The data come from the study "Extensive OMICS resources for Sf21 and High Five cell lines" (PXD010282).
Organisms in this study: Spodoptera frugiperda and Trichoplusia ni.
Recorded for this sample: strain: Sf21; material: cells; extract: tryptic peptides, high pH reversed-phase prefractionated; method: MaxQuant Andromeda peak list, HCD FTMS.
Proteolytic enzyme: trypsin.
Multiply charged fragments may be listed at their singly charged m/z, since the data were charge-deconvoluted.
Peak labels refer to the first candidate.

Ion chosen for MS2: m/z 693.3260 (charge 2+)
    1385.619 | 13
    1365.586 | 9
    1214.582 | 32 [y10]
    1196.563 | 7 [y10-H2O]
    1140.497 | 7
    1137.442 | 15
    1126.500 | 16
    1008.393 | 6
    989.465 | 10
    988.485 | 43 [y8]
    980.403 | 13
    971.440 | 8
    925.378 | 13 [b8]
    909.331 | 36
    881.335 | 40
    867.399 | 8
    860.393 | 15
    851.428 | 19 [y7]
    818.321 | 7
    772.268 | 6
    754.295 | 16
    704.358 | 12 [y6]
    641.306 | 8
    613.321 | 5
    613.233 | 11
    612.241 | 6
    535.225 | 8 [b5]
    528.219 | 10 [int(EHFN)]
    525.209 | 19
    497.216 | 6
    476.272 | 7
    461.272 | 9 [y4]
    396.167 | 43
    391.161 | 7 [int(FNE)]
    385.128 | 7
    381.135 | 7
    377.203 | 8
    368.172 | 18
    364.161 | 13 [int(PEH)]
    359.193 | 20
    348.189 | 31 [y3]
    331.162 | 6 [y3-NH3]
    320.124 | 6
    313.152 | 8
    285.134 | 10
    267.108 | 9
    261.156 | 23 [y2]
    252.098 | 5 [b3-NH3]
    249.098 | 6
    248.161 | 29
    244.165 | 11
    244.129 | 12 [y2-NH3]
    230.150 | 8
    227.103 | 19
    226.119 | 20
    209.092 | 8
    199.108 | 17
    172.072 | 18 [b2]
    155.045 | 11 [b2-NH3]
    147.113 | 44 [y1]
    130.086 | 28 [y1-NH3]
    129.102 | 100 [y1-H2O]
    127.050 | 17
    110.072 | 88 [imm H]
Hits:
1. GNPEHFNEISNK, very strong
Modifications: none
Calculated mass: 1384.6371 Da
Explained intensity: 49%
Bond coverage: 8 of 11
Organism: Spodoptera frugiperda
Neutral mass: 1384.637 Da